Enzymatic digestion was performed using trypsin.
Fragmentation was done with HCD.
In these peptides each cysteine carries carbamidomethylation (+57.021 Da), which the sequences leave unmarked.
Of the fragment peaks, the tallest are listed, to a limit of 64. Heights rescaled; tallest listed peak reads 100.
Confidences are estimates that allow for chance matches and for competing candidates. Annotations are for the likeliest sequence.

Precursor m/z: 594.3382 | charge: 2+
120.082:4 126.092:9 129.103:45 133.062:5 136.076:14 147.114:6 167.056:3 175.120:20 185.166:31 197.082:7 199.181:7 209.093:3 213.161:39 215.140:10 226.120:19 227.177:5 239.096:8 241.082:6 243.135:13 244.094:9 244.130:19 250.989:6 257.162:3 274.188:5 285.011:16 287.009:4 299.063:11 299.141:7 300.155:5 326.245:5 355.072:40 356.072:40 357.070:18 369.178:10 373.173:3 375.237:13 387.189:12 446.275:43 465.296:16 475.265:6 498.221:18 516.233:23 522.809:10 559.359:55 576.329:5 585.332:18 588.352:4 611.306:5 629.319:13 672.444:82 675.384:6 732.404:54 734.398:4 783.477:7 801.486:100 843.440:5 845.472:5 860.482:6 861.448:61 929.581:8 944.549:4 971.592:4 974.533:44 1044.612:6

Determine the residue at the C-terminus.
The residue is arginine (R).

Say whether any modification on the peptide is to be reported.
Yes, this peptide has acetylation on the N-terminus.

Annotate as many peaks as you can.
175.120 y1+
274.188 y2+
375.237 y3+
446.275 y4+
559.359 y5+
672.444 y6+
801.486 y7+
929.581 y8+
465.296 y8++
1044.612 y9+
522.809 y9++
387.189 b3+
516.233 b4+
629.319 b5+
257.162 y2-NH3+
783.477 y7-H2O+
241.082 b2-H2O+
369.178 b3-H2O+
498.221 b4-H2O+
611.306 b5-H2O+
585.332 precursor-H2O++
199.181 int LI-CO
215.140 int EL-CO
227.177 int LI
243.135 int EL
244.130 int DK
373.173 int DKE

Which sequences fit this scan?
(ac)-TDKELIATVR, probability 99%

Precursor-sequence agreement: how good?
The computed m/z is 594.3352; the error is therefore +5.1 ppm.

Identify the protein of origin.
Flotillin-2 (FLOT2, Q14254), residues 278 to 287.